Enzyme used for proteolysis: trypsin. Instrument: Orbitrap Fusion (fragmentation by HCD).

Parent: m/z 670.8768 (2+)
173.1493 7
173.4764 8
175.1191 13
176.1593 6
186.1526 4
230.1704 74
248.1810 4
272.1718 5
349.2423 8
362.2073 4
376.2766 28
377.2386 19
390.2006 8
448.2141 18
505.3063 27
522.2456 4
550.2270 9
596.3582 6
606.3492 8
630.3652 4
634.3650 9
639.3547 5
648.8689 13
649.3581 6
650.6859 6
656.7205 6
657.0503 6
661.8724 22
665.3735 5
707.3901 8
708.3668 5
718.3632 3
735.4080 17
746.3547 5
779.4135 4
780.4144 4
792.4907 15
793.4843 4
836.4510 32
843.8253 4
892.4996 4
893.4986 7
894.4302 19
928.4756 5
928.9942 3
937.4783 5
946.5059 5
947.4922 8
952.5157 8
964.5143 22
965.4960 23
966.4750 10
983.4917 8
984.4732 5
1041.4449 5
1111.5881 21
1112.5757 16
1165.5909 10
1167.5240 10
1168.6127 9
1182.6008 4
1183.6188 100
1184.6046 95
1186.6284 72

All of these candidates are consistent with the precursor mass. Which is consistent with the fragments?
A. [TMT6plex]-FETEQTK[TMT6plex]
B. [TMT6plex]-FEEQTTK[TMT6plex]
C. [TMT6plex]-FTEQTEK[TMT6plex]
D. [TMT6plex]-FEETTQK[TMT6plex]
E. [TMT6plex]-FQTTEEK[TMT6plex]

E, [TMT6plex]-FQTTEEK[TMT6plex]. b and y ions matched to peaks: 4 for A, 4 for B, 5 for C, 4 for D and 10 for E.

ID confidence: high, 99%
Fragment annotation:
| m/z | ion |
|---|---|
| 376.2766 | y1 |
| 634.3650 | y3 |
| 735.4080 | y4 |
| 964.5143 | y6 |
| 377.2386 | b1 |
| 505.3063 | b2 |
| 606.3492 | b3 |
| 707.3901 | b4 |
| 836.4510 | b5 |
| 965.4960 | b6 |
| 946.5059 | y6-H2O |
| 947.4922 | y6-NH3 |
| 349.2423 | a1 |
| 661.8724 | parent-H2O++ |
| 230.1704 | intact tag |